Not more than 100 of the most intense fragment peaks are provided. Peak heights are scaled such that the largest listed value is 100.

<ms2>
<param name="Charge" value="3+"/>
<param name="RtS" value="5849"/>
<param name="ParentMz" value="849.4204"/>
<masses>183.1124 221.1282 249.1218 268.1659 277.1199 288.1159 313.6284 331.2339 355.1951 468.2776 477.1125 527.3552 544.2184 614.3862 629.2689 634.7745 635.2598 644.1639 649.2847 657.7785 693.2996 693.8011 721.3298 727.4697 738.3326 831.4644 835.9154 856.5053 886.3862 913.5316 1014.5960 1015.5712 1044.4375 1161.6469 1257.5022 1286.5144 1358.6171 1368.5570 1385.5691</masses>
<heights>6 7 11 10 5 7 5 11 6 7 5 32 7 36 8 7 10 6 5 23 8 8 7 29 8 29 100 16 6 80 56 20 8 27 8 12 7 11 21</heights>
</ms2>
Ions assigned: 331.23 [y3 +ALK], 527.36 [y5 +PV], 614.39 [y6 +S], 727.47 [y7 +I], 856.51 [y8 +E], 913.53 [y9 +G], 1161.65 [y11 +FT], 738.33 [b7], 629.27 [b11^2+], 657.78 [b12^2+ +G], 693.30 [b13^2+ +A], 1368.56 [b13-NH3], 221.13 [internal FT-CO], 249.12 [internal FT], 268.17 [internal PVA], 277.12 [internal FE], 288.12 [internal TGE], 355.20 [internal SPVA], 693.80 [b13^2+ isotope]
Candidate sequences:
* VGAQNMHFEENGAFTGEISPVALK - 0.90
Elemental formula: C112H172N30O36S
Calculated mass: 2545.2271 Da
Mass error: +4.8 ppm
Cleavages seen: 10 of 23
Neutral mass: 2545.239 Da

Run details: The sample originates from Bacillus atrophaeus ATCC 9372. Digestion enzyme: trypsin. The spectra were recorded on Q Exactive HF.